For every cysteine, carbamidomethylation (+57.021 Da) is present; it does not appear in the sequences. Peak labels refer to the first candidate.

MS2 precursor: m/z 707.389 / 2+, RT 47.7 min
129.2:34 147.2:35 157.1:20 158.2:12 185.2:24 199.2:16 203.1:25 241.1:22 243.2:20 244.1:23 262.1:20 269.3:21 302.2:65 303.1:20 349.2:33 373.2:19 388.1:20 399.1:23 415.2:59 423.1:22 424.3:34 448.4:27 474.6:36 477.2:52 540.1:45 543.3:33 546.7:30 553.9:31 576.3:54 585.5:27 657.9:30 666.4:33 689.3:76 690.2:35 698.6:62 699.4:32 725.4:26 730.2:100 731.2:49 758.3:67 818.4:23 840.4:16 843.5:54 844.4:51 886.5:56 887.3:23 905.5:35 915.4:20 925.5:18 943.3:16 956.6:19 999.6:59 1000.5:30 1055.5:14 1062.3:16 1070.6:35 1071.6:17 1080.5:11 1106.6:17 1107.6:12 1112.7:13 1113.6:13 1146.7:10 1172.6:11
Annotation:
m/z 147.2: y1 +K
m/z 262.1: y2 +D
m/z 758.3: y7
m/z 886.5: y8 +Q
m/z 999.6: y9 +L
m/z 1112.7: y10 +I
m/z 203.1: b2 +SD
m/z 302.2: b3 +V
m/z 415.2: b4 +I
m/z 1055.5: b10
m/z 129.2: y1-H2O
m/z 244.1: y2-H2O
m/z 185.2: b2-H2O
m/z 698.6: precursor-H2O++
m/z 887.3: y8 iso1
m/z 1000.5: y9 iso1
Putative IDs: {"SDVILQGVSRPDK": "99%"}
PTMs: none; Formula: C60H104N18O21; Theoretical neutral mass: 1412.7623 Da; Explained intensity: 30%; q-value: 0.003; Protein match: Integrin alpha-5 precursor (itga5, Q5I2A9); Protein positions: 784-796; Organism: Danio rerio; Observed mass: 1412.763 Da

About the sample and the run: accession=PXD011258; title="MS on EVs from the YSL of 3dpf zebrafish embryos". Biological source: Danio rerio. Recorded for this sample: material: extracellular vesicles. Digestion protease: trypsin. Acquired on LTQ Orbitrap with HCD. MS2 resolution: low (0.5 m/z tolerance).